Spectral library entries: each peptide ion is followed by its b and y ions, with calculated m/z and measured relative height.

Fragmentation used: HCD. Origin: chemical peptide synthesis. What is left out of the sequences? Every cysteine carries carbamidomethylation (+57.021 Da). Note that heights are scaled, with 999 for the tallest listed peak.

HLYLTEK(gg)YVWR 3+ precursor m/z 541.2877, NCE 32
175.119: 200 = y1, 251.150: 350 = b2, 312.169: 10 = y4++, 361.198: 410 = y2, 414.214: 240 = b3, 433.238: 90 = y5++,
460.267: 500 = y3, 497.759: 20 = y6++, 500.267: 40 = b7++, 527.298: 240 = b4, 604.825: 20 = y8++, 623.330: 999 = y4,
628.345: 100 = b5, 686.356: 30 = y9++, 757.388: 180 = b6, 865.468: 190 = y5, 994.510: 70 = y6, 999.526: 30 = b7,
1095.558: 60 = y7

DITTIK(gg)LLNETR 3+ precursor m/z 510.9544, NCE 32
175.119: 110 = y1, 229.118: 460 = b2, 276.167: 340 = y2, 330.166: 40 = b3, 405.209: 210 = y3, 431.214: 30 = b4,
494.283: 290 = y7++, 519.252: 999 = y4, 550.825: 310 = y8++, 601.349: 100 = y9++, 632.336: 829 = y5, 651.872: 140 = y10++,
745.420: 919 = y6, 899.520: 30 = b7, 987.558: 549 = y7, 1100.642: 150 = y8

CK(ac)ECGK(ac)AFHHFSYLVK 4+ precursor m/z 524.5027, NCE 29
147.113: 280 = y1, 246.181: 100 = y2, 331.143: 180 = b2, 359.265: 20 = y3, 393.210: 20 = y9+++, 416.889: 30 = y10+++,
424.175: 70 = b6++, 447.248: 70 = y7++, 460.186: 280 = b3, 473.591: 80 = y11+++, 492.598: 30 = y12+++, 515.777: 330 = y8++,
522.329: 60 = y4, 525.227: 30 = b12+++, 545.942: 70 = y13+++, 589.311: 210 = y9++, 609.361: 120 = y5, 620.217: 80 = b4,
624.830: 999 = y10++, 670.287: 70 = b10++, 677.238: 70 = b5, 709.883: 180 = y11++, 738.393: 250 = y12++, 743.821: 20 = b11++,
756.429: 110 = y6, 787.337: 30 = b12++, 818.409: 20 = y13++, 868.869: 80 = b13++, 893.488: 200 = y7, 925.411: 70 = b14++,
1030.547: 20 = y8

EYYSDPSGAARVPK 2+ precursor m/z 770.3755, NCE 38
147.113: 20 = y1, 244.166: 110 = y2, 293.113: 220 = b2, 343.234: 10 = y3, 393.235: 10 = y8++, 441.761: 130 = y9++,
456.177: 20 = b3, 499.335: 20 = y4, 570.372: 40 = y5, 641.409: 30 = y6, 698.431: 100 = y7, 785.463: 140 = y8,
882.516: 999 = y9, 997.543: 50 = y10, 1084.575: 90 = y11, 1197.517: 10 = b11, 1247.638: 40 = y12

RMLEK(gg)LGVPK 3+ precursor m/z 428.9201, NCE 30
147.113: 120 = y1, 244.166: 999 = y2, 257.173: 20 = y5++, 288.149: 50 = b2, 343.234: 40 = y3, 378.242: 10 = y6++,
386.710: 50 = b5++, 400.255: 350 = y4, 401.233: 220 = b3, 443.252: 20 = b6++, 471.763: 10 = b7++, 513.340: 230 = y5,
530.276: 290 = b4, 755.477: 20 = y6, 772.413: 90 = b5, 885.497: 30 = b6, 942.519: 40 = b7, 1041.587: 10 = b8

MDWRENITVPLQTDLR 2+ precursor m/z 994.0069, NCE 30
175.119: 20 = y1, 288.203: 160 = y2, 842.473: 40 = y7, 870.973: 999 = y14++, 1042.589: 20 = y9, 1145.541: 30 = b9,
1398.759: 10 = y12, 1699.811: 70 = b14

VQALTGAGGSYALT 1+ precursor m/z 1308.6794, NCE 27
228.134: 200 = b2, 233.150: 30 = y2, 299.171: 420 = b3, 304.187: 20 = y3, 412.255: 210 = b4, 467.250: 50 = y4,
513.303: 350 = b5, 554.282: 20 = y5, 570.325: 200 = b6, 641.362: 689 = b7, 668.325: 220 = y7, 698.383: 340 = b8,
739.362: 200 = y8, 755.405: 350 = b9, 796.384: 549 = y9, 842.437: 460 = b10, 897.431: 500 = y10, 1005.500: 470 = b11,
1010.515: 190 = y11, 1076.537: 999 = b12, 1081.552: 180 = y12, 1189.621: 669 = b13, 1209.611: 30 = y13

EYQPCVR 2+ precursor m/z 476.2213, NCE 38
175.119: 200 = y1, 266.139: 100 = y4++, 274.187: 90 = y2, 293.113: 20 = b2, 434.218: 140 = y3, 531.271: 999 = y4,
659.329: 90 = y5, 822.393: 10 = y6

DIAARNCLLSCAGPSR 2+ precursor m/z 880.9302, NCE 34
175.119: 162 = y1, 229.118: 162 = b2, 300.155: 135 = b3, 359.204: 54 = y3, 371.193: 27 = b4, 416.225: 81 = y4,
487.262: 81 = y5, 527.294: 54 = b5, 647.293: 54 = y6, 695.838: 27 = y12++, 731.356: 27 = y13++, 734.325: 162 = y7,
766.875: 54 = y14++, 801.367: 54 = b7, 823.417: 999 = y15++, 847.409: 135 = y8, 914.451: 54 = b8, 960.493: 108 = y9,
1027.535: 54 = b9, 1120.524: 108 = y10, 1234.567: 162 = y11, 1274.598: 27 = b11, 1345.635: 54 = b12, 1402.657: 81 = b13

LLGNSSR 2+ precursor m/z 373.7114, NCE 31
175.119: 220 = y1, 227.175: 60 = b2, 262.151: 10 = y2, 349.183: 30 = y3, 463.226: 50 = y4, 520.247: 999 = y5,
633.331: 290 = y6

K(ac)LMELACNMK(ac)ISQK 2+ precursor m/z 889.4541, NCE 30
147.113: 130 = y1, 275.171: 60 = y2, 284.197: 999 = b2, 362.203: 689 = y3, 415.237: 539 = b3, 475.287: 320 = y4,
525.757: 20 = y8++, 544.280: 320 = b4, 617.818: 20 = y10++, 645.393: 260 = y5, 657.364: 120 = b5, 728.401: 70 = b6,
776.433: 150 = y6, 890.476: 220 = y7, 1002.475: 30 = b8, 1050.507: 639 = y8, 1121.544: 999 = y9, 1133.515: 100 = b9,
1234.628: 509 = y10, 1363.671: 380 = y11, 1494.711: 589 = y12, 1607.795: 60 = y13

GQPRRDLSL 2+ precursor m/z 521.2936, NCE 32
132.102: 111 = y1, 186.087: 370 = b2, 219.134: 222 = y2, 298.175: 74 = b5++, 355.688: 999 = b6++, 412.230: 111 = b7++,
428.754: 185 = y7++, 455.746: 222 = b8++, 603.346: 37 = y5, 856.500: 74 = y7

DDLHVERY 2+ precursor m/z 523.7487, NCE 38
182.081: 150 = y1, 231.061: 150 = b2, 338.182: 200 = y2, 352.180: 719 = y5++, 408.722: 90 = y6++, 433.212: 40 = b7++,
466.235: 30 = y7++, 467.225: 320 = y3, 481.204: 100 = b4, 566.293: 999 = y4, 580.273: 30 = b5, 703.352: 599 = y5,
816.436: 70 = y6

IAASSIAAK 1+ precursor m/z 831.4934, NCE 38
147.113: 413 = y1, 185.128: 999 = b2, 218.150: 554 = y2, 256.166: 717 = b3, 289.187: 825 = y3, 343.198: 239 = b4,
402.271: 174 = y4, 430.230: 413 = b5, 489.303: 152 = y5, 543.314: 76 = b6, 576.335: 141 = y6, 614.351: 43 = b7,
647.372: 87 = y7, 718.409: 65 = y8